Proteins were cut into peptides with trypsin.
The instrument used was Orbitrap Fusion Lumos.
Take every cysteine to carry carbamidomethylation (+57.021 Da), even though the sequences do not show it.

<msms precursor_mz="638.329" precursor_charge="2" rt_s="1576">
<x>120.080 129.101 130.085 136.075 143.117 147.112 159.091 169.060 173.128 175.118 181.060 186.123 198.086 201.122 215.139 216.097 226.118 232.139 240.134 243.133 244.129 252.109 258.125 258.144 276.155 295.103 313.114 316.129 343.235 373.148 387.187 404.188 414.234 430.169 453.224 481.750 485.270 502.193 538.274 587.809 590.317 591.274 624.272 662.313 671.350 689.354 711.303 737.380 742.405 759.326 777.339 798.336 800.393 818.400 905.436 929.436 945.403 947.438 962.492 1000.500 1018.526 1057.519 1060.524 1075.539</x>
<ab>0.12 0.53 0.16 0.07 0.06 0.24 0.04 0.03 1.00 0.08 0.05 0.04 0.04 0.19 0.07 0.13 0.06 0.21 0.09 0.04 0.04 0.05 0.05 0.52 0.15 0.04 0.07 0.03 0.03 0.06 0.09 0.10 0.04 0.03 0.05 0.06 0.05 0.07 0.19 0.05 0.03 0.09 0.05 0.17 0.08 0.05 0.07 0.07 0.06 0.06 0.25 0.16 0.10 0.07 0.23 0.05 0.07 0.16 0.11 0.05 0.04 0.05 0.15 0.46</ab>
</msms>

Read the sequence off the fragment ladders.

The precursor sits at m/z 638.329 with charge 2+, so the neutral mass is 1274.643 Da.

y series from the C-terminal end, starting value H2O + H+ (19.018):
y1 147.112: +128.094 = K
y2 276.155: +129.043 = E
y4 591.274: +315.119 = possibly E + W
y5 662.313: +71.039 = A
y6 777.339: +115.026 = D
y7 905.436: +128.097 = K
y8 1018.526: +113.090 = L/I
y9 1075.539: +57.013 = G
From the final y ion to the whole peptide (MH+): 200.11 = possibly L/I + S, or T + V

b series, read from the N-terminus, beginning at a proton (1.007):
b2 201.122: +200.115 = possibly L/I + S, or T + V
b3 258.144: +57.022 = G
b? 1000.500: +742.356 = a gap, not read here
Whole peptide (MH+, less water) minus the last b ion: 257.14 = possibly E + K, or R + T

Putting the steps together: [gap 200.115]GLKDA[gap 315.119]EK. This is not a full sequence. I and L are not distinguished.

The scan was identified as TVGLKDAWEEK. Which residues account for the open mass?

TV accounts for the 200.115 gap (calc. 200.116).
WE accounts for the 315.119 gap (calc. 315.122).
Calculated mass 1274.651 Da; observed 1274.643 Da.

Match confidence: confident
Annotated peaks: 147.112 (y1); 276.155 (y2); 591.274 (y4); 662.313 (y5); 777.339 (y6); 905.436 (y7); 453.224 (y7 2+); 1018.526 (y8); 1075.539 (y9); 538.274 (y9 2+); 587.809 (y10 2+); 201.122 (b2); 258.144 (b3); 1000.500 (b9); 129.101 (y1-H2O); 130.085 (y1-NH3); 387.187 (y3-H2O); 759.326 (y6-H2O); 1057.519 (y9-H2O); 240.134 (b3-H2O); 173.128 (a2); 244.129 (internal-KD); 258.125 (internal-AW); 316.129 (internal-WE); 373.148 (internal-DAW); 414.234 (internal-GLKD); 502.193 (internal-DAWE); 159.091 (Imm-W)
Probable co-eluting peptide: SQLEENLEASR, 2+, precursor 638.31. Ions: 175.118 (y1); 216.097 (b2); 689.354 (y6); 818.400 (y7); 947.438 (y8); 1060.524 (y9)